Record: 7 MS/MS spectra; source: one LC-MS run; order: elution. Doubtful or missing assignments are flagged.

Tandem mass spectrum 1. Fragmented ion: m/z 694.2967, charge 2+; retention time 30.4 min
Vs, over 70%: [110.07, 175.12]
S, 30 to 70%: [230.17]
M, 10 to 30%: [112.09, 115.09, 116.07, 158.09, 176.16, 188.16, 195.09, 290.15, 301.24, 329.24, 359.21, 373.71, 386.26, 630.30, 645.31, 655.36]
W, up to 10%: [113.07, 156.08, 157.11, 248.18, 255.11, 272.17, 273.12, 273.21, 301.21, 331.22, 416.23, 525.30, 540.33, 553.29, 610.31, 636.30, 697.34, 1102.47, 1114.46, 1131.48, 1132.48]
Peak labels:
mz,ion
110.07,H immonium
112.09,R-17 immonium
157.11,y1-18
158.09,y1-17
175.12,y1
195.09,internal-GH
230.17,tag ion
273.12,y2-17
290.15,y2
331.22,a1
359.21,b1
416.23,b2
525.30,a3
553.29,b3
610.31,b4
645.31,p-98^2+
697.34,b5
Sequence: [TMT6plex]-EGHGSS[Phospho]SFDR (prob. 55%); [TMT6plex]-EGHGSSS[Phospho]FDR (prob. 35%); [TMT6plex]-EGHGS[Phospho]SSFDR (prob. 10%)
Same sequence; the site is what is uncertain.
Neutral mass: 1386.579 Da

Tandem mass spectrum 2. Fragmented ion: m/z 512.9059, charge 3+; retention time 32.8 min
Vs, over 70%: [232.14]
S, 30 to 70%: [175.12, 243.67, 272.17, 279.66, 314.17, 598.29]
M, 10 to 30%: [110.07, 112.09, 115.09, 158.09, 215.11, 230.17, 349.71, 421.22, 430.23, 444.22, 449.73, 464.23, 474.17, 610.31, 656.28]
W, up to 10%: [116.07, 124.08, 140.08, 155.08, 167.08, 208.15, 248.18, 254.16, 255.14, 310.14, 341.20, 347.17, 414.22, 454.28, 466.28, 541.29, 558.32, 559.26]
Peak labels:
mz,ion
112.09,R-17 immonium
155.08,internal-GP
158.09,y1-17
175.12,y1
215.11,y2-17
230.17,tag ion
232.14,y2
279.66,b3^2+
310.14,internal-PPD
314.17,b4-98^2+
347.17,y3
421.22,b6-98^2+
444.22,y4
449.73,b7-98^2+
541.29,b3-17
558.32,b3
598.29,y6
Sequence: [TMT6plex]-RGDS[Phospho]VDGPPDGR (prob. 99%)
Precursor error: +1.7 ppm | Bond coverage: 6 of 11 | Neutral mass: 1535.696 Da

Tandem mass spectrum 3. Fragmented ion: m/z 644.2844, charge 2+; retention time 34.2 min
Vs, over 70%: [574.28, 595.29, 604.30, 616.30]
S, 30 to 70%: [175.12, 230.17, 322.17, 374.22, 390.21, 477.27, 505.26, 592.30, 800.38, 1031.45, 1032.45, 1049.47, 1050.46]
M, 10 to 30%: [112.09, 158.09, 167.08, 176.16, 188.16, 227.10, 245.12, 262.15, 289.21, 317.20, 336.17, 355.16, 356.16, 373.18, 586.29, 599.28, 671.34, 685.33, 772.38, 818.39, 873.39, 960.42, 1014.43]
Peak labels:
mz,ion
112.09,R-17 immonium
158.09,y1-17
175.12,y1
227.10,internal-PE
230.17,tag ion
245.12,y2-17
262.15,y2
289.21,a1
317.20,b1
355.16,internal-PEQ
373.18,y3-17
374.22,b2
390.21,y3
477.27,a3
505.26,b3
574.28,b4-98
595.29,p-98^2+
599.28,y5-17
616.30,y5
671.34,b5-98
685.33,y6-98
800.38,b6-98
873.39,y8-98
Sequence: [TMT6plex]-SGMS[Phospho]PEQSR (prob. 99%)
Precursor error: +1.0 ppm | Bond coverage: 7 of 8 | Neutral mass: 1286.554 Da

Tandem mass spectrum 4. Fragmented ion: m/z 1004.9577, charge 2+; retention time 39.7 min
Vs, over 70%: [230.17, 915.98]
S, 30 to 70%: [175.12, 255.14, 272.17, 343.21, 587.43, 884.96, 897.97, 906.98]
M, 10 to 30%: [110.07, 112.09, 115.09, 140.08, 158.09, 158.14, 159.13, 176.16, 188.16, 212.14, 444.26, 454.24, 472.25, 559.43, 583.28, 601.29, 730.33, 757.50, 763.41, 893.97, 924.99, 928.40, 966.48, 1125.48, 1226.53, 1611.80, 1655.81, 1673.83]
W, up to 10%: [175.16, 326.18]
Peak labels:
mz,ion
112.09,R-17 immonium
158.09,y1-17
175.12,y1
230.17,tag ion
255.14,y2-17
272.17,y2
326.18,y3-17
343.21,y3
454.24,y4-18
472.25,y4
559.43,a1
583.28,y5-18
587.43,b1
601.29,y5
730.33,y6
757.50,b3-98
928.40,y8-98
Sequence: [TMT6plex]-K[TMT6plex]TS[Phospho]QS[Phospho]EEEEAPR (prob. 75%); [TMT6plex]-K[TMT6plex]T[Phospho]SQS[Phospho]EEEEAPR (prob. 20%)
Same sequence; the site is what is uncertain.
Neutral mass: 2007.901 Da

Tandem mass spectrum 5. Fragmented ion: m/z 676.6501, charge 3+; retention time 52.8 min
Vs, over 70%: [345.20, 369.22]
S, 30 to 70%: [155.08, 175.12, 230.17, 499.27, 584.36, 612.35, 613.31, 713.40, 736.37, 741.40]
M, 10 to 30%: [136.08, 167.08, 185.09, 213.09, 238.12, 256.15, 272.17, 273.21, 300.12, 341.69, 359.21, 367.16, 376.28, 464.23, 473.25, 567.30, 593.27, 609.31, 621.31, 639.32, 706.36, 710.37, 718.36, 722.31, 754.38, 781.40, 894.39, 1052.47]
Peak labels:
mz,ion
175.12,y1
230.17,tag ion
272.17,y2
300.12,internal-PDS
345.20,b1
367.16,internal-PGPD
369.22,y3
499.27,b3
584.36,a4
612.35,b4
639.32,y7-98
713.40,a5
736.37,y8-98
741.40,b5
Sequence: [TMT6plex]-DPGLEPGPDSPGGSS[Phospho]PPR (prob. 50%); [TMT6plex]-DPGLEPGPDS[Phospho]PGGSSPPR (prob. 40%); [TMT6plex]-DPGLEPGPDSPGGS[Phospho]SPPR (prob. 5%)
Same sequence; the site is what is uncertain.
Neutral mass: 2026.928 Da

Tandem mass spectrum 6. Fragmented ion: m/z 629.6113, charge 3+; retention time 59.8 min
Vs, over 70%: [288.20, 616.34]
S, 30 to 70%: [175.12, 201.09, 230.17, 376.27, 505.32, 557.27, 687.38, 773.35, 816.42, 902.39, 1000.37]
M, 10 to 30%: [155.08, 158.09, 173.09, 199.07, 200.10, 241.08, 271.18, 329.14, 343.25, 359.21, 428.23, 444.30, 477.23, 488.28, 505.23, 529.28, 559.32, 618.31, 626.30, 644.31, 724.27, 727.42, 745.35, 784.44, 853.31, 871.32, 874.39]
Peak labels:
mz,ion
158.09,y1-17
173.09,internal-EA-28
175.12,y1
200.10,internal-AGA
201.09,internal-EA
230.17,tag ion
271.18,y2-17
288.20,y2
329.14,internal-AEAG
359.21,b1
428.23,b2-98
488.28,y4
557.27,b3-98
559.32,y5
616.34,y6
644.31,b4-98
687.38,y7
724.27,b4-18
773.35,b5-98
816.42,y8
853.31,b5-18
871.32,b5
902.39,b6-98
1000.37,b6
Sequence: [TMT6plex]-ES[Phospho]ESEEAEAGAAELR (prob. 99%)
Precursor error: -1.3 ppm | Bond coverage: 10 of 14 | Neutral mass: 1885.812 Da

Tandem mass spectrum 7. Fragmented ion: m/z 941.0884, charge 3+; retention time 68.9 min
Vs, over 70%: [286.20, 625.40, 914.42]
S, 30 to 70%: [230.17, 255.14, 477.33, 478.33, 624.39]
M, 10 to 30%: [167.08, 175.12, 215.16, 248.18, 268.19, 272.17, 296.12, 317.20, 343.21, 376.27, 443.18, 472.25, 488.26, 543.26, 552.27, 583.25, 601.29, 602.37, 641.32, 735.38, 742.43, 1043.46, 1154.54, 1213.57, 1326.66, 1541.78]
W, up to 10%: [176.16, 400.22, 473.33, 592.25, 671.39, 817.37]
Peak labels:
mz,ion
175.12,y1
230.17,tag ion
255.14,y2-17
272.17,y2
317.20,b1
343.21,y3
443.18,internal-EPSE
472.25,y4
592.25,b10-98^2+
601.29,y5
817.37,y7
914.42,y8
1043.46,y9
1213.57,y11
1326.66,y12
Sequence: [TMT6plex]-SS[Phospho]STRS[Phospho]GGGDLTLGLEPSEEEAPR (prob. 15%); [TMT6plex]-SS[Phospho]S[Phospho]TRSGGGDLTLGLEPSEEEAPR (prob. 15%); [TMT6plex]-SS[Phospho]STRSGGGDLT[Phospho]LGLEPSEEEAPR (prob. 10%); [TMT6plex]-SSS[Phospho]TRS[Phospho]GGGDLTLGLEPSEEEAPR (prob. 10%)
Same sequence; the site is what is uncertain.
Neutral mass: 2820.243 Da

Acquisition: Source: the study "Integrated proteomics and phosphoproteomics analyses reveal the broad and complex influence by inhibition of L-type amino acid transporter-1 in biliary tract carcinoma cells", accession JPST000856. The sample is from Homo sapiens. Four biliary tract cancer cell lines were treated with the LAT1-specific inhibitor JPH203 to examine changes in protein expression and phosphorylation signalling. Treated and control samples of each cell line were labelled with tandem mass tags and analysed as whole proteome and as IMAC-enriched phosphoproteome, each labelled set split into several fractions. For digestion, trypsin was used. Measured on Q Exactive.